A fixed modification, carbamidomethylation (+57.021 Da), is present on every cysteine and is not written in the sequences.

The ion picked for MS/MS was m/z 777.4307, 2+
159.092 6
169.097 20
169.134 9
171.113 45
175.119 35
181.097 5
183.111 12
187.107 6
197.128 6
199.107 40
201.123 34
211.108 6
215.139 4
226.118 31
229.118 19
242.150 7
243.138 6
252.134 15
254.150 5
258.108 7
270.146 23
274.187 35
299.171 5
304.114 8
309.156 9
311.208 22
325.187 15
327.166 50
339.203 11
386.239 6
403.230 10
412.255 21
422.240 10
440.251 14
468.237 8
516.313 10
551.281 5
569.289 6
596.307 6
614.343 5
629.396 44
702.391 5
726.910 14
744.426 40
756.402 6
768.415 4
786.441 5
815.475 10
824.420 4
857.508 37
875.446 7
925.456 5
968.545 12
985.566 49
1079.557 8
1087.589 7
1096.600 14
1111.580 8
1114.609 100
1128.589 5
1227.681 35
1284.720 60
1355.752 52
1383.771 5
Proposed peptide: TPAGIEQIDILEVR, probability 99%
Molecular formula: C68H116N18O23; Mass error: +0.5 ppm; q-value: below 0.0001; Protein: Transcription elongation factor GreB (greB, Q1LQ31); Taxon: Cupriavidus metallidurans; Stretches of unproven order: none
Assignments: {"PA internal": 169.097, "a2": 171.113, "y1": 175.119, "b2-H2O": 181.097, "b2": 199.107, "ID-CO internal": 201.123, "PAG internal": 226.118, "ID internal": 229.118, "a3": 242.150, "b3-H2O": 252.134, "EQ internal": 258.108, "b3": 270.146, "y2": 274.187, "a4": 299.171, "b4-H2O": 309.156, "b4": 327.166, "PAGI internal": 339.203, "y3": 403.230, "a5": 412.255, "b5-H2O": 422.240, "b5": 440.251, "y4": 516.313, "b6-H2O": 551.281, "b6": 569.289, "PAGIEQ internal": 596.307, "y10++": 614.343, "y5": 629.396, "y13++": 726.910, "y6": 744.426, "precursor-H2O++": 768.415, "y7": 857.508, "b9": 925.456, "y8-NH3": 968.545, "y8": 985.566, "y9-H2O": 1096.600, "y9": 1114.609, "y10": 1227.681, "y11": 1284.720, "y12": 1355.752}

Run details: Sample organism: Cupriavidus metallidurans CH34. Experimental condition: medium: Tris-buffered mineral salt medium with sodium gluconate. Proteolysis was carried out with trypsin. The mass spectrometer used was Orbitrap Exploris 480, with HCD as the fragmentation method.